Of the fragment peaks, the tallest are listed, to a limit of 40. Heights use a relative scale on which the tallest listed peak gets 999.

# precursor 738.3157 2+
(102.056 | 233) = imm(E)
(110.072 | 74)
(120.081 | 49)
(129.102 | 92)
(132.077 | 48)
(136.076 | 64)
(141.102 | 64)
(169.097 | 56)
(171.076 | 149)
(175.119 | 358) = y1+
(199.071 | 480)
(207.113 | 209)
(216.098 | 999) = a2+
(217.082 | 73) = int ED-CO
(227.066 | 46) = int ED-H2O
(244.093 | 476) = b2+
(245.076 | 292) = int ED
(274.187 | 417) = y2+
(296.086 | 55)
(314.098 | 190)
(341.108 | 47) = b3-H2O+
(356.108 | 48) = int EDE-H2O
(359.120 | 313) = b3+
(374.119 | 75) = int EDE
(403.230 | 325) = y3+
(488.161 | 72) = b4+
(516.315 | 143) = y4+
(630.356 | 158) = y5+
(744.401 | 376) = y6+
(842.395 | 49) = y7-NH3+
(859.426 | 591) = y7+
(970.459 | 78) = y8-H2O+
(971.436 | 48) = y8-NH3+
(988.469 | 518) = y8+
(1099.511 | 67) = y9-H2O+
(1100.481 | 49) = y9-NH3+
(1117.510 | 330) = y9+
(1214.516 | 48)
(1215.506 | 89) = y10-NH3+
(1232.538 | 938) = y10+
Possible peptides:
  (cam)-GEDEEDNNLEVR	0.50
  GE(cam)DEEDNNLEVR	0.20
The peaks do not settle the modification site.
Precursor neutral mass: 1474.617 Da

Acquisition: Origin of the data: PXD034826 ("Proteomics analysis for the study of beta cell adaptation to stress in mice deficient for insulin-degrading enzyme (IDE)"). Sample species: Mus musculus. Sample details: strain: NOD; material: pancreatic islets. Proteolysis was carried out with trypsin. Acquisition instrument: timsTOF. Fragments with a clear isotope pattern were recalculated as singly charged ions.